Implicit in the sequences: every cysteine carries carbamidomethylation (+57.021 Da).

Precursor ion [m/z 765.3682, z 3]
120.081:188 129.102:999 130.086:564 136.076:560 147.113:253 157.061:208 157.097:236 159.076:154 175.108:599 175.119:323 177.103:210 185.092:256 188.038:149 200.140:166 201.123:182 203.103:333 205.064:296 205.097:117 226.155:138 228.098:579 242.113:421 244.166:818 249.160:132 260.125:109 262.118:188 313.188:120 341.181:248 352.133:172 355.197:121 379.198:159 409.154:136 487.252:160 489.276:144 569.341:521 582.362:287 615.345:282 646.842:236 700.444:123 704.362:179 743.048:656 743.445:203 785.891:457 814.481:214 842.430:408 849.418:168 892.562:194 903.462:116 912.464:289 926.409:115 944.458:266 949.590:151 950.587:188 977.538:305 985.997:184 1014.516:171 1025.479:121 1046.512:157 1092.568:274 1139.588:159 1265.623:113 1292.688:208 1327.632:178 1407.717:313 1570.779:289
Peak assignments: {"immonium F": 120.081, "y1-H2O+": 129.102, "y1-NH3+": 130.086, "immonium Y": 136.076, "y1+": 147.113, "int. TG": 159.076, "a2+": 175.108, "int. GF-CO": 177.103, "b2-H2O+": 185.092, "int. AK": 200.140, "int. SL": 201.123, "b2+": 203.103, "int. GM(ox)": 205.064, "int. GF": 205.097, "y2-H2O+": 226.155, "b3-H2O+": 242.113, "y2+": 244.166, "b3+": 260.125, "int. GFG": 262.118, "int. FGM(ox)": 352.133, "y3-H2O+": 355.197, "int. GFGM(ox)": 409.154, "y4+": 487.252, "y8++": 489.276, "y5+": 615.345, "y11++": 646.842, "y12++": 704.362, "y6+": 743.445, "y13++": 785.891, "y7+": 814.481, "y14++": 842.430, "y16-CH4SO++": 912.464, "y16++": 944.458, "y8+": 977.538, "y18-CH4SO++": 1014.516, "y18++": 1046.512, "y9+": 1092.568, "y11+": 1292.688, "y12+": 1407.717, "y13+": 1570.779}
Match: TTGFGM(ox)IYDSLDYAKKNEPK
How sure: 90%
Formula: C102H156N24O34S
Calculated monoisotopic mass: 2293.0936 Da
Mass error: -4.7 ppm
Protein: Small ribosomal subunit protein eS24 (RPS24, P62847)
Position in protein: 69-88
Protein's organism: Homo sapiens
Observed mass: 2293.083 Da
Order not shown by the fragments: G5-M6, S10-L11, N17-E18

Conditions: The sample was prepared from Homo sapiens. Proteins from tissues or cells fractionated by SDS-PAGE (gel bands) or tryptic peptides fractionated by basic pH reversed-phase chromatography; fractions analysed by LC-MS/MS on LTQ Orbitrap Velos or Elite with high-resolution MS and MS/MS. Sample details: clinical group: histologically normal; time: fetal; material: ovary; extract: basic reversed-phase peptide fractionation; method: basic reversed-phase fractionation, LTQ Orbitrap Elite; fraction: 14. Digestion was done with trypsin. Fragmentation type: HCD.